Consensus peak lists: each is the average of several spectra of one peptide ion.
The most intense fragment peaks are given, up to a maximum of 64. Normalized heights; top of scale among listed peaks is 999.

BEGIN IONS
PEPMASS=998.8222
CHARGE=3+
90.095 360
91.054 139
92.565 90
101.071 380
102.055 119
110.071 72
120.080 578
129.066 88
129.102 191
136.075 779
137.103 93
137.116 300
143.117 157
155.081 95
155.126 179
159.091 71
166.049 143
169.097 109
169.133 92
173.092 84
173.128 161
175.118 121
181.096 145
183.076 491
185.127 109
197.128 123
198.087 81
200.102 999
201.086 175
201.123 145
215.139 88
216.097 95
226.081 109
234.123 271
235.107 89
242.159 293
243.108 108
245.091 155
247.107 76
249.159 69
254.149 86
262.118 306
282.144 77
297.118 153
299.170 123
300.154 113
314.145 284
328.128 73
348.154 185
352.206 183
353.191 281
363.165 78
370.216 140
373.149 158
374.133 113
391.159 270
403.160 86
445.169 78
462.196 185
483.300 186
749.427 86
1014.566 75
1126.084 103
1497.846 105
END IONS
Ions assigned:
m/z 200.102: b2
m/z 462.196: b4
m/z 173.092: y3-H2O^2
m/z 183.076: b2-NH3
m/z 297.118: b3-H2O
m/z 445.169: b4-NH3
m/z 282.144: int. EAV-H2O
m/z 299.170: int. VAQ
m/z 300.154: int. EAV
m/z 348.154: int. FEA
m/z 363.165: int. AQY
m/z 391.159: int. QN[Deamidated]F
m/z 101.071: imm Q
m/z 102.055: imm E
m/z 120.080: imm F
m/z 136.075: imm Y
Suggested sequence: AQN[Deamidated]FEAVAQYQF[Deamidated]DFGLRPSLAYLQSK[Deamidated] (prob. 0.25); alternatively AQNFEAVAQYQ[Deamidated]F[Deamidated]DFGLRPSLAYLQSK[Deamidated] (prob. 0.10); alternatively AQNFEAVAQ[Deamidated]YQF[Deamidated]DFGLRPSLAYLQSK[Deamidated] (prob. 0.10); alternatively AQNFEAVAQYQF[Deamidated]DFGLRPSLAYLQ[Deamidated]SK[Deamidated] (prob. 0.10)

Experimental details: The sample comes from Escherichia coli. The spectra were recorded with HCD fragmentation.